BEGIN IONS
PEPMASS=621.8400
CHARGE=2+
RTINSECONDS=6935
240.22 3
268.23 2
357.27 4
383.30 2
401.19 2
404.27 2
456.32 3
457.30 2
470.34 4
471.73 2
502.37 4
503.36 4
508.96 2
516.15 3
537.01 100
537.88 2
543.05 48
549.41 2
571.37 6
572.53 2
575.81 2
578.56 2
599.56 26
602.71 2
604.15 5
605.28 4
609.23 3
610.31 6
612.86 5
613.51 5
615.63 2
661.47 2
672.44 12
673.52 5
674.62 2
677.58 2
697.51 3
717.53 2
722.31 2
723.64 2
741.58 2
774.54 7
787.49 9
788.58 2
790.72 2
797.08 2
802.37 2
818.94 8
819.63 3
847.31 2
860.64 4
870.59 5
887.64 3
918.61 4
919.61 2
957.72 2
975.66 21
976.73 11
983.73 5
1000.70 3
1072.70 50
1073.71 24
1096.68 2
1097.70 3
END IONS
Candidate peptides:
  (+57.02)-IPGMDGIEILK	fairly confident, 90%
Modified residues: carbamidomethylation on the N-terminus | Precursor error: -2.8 ppm | Backbone bonds with an ion: 9 of 10 | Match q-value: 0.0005 | Protein: Sporulation initiation phosphotransferase F (spo0F, P06628) | Residues: 57-67 | Precursor neutral mass: 1241.665 Da | Stretches of unproven order: G6-I7
Explained peaks:
- a2, 240.22
- b2, 268.23
- b4, 456.32
- y4, 502.37
- y10^2+, 537.01
- b5, 571.37
- b5 M+1, 572.53
- b6-H2O, 610.31
- y6, 672.44
- y6 M+1, 673.52
- b7, 741.58
- y7, 787.49
- y7 M+1, 788.58
- b8, 870.59
- y8, 918.61
- y8 M+1, 919.61
- y9, 975.66
- y9 M+1, 976.73
- b9, 983.73
- y10, 1072.70
- y10 M+1, 1073.71
- b10, 1096.68

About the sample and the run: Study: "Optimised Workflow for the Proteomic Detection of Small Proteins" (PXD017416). Sample species: Bacillus subtilis subsp. subtilis str. 168. Digestion: trypsin. Note that fragmentation was by CID. Fragment tolerance: 0.5 m/z.